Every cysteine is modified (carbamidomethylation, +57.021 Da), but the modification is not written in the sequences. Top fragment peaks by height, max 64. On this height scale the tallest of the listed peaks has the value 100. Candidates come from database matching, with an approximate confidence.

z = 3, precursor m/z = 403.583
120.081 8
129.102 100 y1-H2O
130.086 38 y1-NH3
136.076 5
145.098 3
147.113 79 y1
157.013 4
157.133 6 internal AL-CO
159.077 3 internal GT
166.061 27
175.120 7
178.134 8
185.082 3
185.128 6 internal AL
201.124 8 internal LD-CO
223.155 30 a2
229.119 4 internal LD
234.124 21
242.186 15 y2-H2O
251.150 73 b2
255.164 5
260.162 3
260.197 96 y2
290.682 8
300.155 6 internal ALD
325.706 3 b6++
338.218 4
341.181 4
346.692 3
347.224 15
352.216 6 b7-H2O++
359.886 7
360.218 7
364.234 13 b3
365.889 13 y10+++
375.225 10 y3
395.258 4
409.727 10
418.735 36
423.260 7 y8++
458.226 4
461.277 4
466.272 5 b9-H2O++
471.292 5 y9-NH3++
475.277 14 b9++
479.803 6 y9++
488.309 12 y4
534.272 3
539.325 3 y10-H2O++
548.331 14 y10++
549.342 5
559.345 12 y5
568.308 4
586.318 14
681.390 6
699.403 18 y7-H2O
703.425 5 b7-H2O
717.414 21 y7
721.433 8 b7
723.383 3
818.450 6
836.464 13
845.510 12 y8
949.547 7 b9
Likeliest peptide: LHIKGTALDIK (very strong)
Modifications: none
Formula: C55H97N15O15
Matched intensity: 72%
Bond coverage: 9 of 10
From protein: Pentraxin family member (LOC127373085, A0A8C4HUZ1)
Protein positions: 90-100
Organism: Dicentrarchus labrax
Precursor neutral mass: 1207.727 Da
Order not shown by the fragments: G5-T6

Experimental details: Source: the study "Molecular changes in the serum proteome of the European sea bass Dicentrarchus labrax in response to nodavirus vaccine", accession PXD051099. Sample organism: Dicentrarchus labrax. The sample: material: blood serum. Digestion of the proteins employed trypsin. Tandem mass spectra were obtained on Orbitrap Exploris 480.